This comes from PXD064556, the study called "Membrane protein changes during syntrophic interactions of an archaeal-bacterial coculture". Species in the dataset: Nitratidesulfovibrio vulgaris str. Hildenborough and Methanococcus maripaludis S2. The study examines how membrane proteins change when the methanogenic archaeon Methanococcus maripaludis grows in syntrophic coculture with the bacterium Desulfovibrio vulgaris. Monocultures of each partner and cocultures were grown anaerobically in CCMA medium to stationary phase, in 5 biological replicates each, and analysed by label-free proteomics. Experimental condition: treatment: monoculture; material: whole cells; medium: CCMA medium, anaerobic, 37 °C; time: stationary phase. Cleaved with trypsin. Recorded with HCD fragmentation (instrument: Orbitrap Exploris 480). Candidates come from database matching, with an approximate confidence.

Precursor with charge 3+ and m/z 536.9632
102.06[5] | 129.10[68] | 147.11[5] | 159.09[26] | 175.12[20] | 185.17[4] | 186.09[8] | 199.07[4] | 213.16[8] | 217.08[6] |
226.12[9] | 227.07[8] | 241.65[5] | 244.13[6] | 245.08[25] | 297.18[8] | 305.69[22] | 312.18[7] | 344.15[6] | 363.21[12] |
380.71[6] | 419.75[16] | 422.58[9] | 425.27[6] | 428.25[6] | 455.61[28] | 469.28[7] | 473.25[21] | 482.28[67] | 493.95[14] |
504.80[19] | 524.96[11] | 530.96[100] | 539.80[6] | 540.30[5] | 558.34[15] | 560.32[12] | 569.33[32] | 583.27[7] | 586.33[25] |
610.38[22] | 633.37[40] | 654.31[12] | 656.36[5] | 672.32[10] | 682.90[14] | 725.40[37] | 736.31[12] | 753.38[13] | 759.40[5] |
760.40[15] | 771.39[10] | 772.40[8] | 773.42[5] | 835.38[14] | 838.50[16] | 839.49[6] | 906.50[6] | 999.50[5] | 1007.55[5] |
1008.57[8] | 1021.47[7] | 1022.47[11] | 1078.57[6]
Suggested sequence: EDVKEAVLDKGLHR
Est. probability: 0.99
Mods: none
Calculated monoisotopic mass: 1607.8631 Da
Error: +2.9 ppm
Intensity explained: 67%
Bond coverage: 13 of 13
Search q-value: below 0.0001
Protein: Large ribosomal subunit protein uL18 (rpl18, Q6LXD4)
Location: 96-109
Species: Methanococcus maripaludis
Peak labels: {"175.12": "y1", "312.18": "y2", "425.27": "y3", "482.28": "y4", "241.65": "y4^2", "610.38": "y5", "305.69": "y5^2", "725.40": "y6", "363.21": "y6^2", "838.50": "y7", "419.75": "y7^2", "469.28": "y8^2", "504.80": "y9^2", "569.33": "y10^2", "633.37": "y11^2", "422.58": "y11^3", "682.90": "y12^2", "455.61": "y12^3", "493.95": "y13^3", "245.08": "b2", "344.15": "b3", "672.32": "b6", "771.39": "b7", "999.50": "b9", "297.18": "y5-NH3^2", "560.32": "y10-H2O^2", "227.07": "b2-H2O", "583.27": "b5-H2O", "654.31": "b6-H2O", "753.38": "b7-H2O", "102.06": "a1", "217.08": "a2", "530.96": "prec-H2O^3", "185.17": "internal VL-CO", "213.16": "internal VL", "244.13": "internal DK", "428.25": "internal VKEA"}